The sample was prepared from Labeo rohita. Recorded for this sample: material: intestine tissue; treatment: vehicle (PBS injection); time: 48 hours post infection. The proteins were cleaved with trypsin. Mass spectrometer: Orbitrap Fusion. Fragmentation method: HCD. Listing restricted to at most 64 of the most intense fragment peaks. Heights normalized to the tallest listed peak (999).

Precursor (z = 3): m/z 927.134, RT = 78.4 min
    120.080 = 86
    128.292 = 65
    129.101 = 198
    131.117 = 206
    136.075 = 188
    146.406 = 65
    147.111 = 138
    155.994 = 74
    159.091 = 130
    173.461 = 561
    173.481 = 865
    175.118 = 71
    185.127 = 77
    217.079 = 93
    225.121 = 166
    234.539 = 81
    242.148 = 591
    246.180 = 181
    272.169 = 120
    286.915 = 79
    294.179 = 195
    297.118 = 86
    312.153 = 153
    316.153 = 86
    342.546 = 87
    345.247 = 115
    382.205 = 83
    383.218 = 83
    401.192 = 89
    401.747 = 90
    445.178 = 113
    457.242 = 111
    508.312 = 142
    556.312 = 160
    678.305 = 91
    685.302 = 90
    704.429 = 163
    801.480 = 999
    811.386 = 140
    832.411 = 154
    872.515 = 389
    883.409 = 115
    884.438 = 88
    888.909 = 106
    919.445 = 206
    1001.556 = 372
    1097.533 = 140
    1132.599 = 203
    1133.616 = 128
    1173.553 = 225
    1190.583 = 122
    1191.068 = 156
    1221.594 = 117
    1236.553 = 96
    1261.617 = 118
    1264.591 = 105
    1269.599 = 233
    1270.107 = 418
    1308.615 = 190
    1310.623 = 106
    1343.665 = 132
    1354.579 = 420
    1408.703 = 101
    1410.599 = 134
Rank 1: LQGTWNELADKYNNMEAPPVYVVK
Reliability: very high
Alternative assignments: n/a
Chemical formula: C126H191N31O38S; Calculated mass: 2778.3687 Da; Backbone bonds with an ion: 13 of 23
Assigned peaks: y1-H2O at 129.101; Imm-Y at 136.075; y1 at 147.111; Imm-W at 159.091; int(LA) at 185.127; b2-NH3 at 225.121; b2 at 242.148; y2 at 246.180; int(PPV) at 294.179; y3 at 345.247; b4-H2O at 382.205; int(PPVY) at 457.242; y4 at 508.312; int(PPVYV) at 556.312; y6 at 704.429; y7 at 801.480; y8 at 872.515; y16 2+ at 919.445; y9 at 1001.556; y19 2+ at 1097.533; y10 at 1132.599; y20 2+ at 1190.583; y22 2+ at 1269.599; y22 2+ iso1 at 1270.107; b23-NH3 2+ at 1308.615; y12-NH3 at 1343.665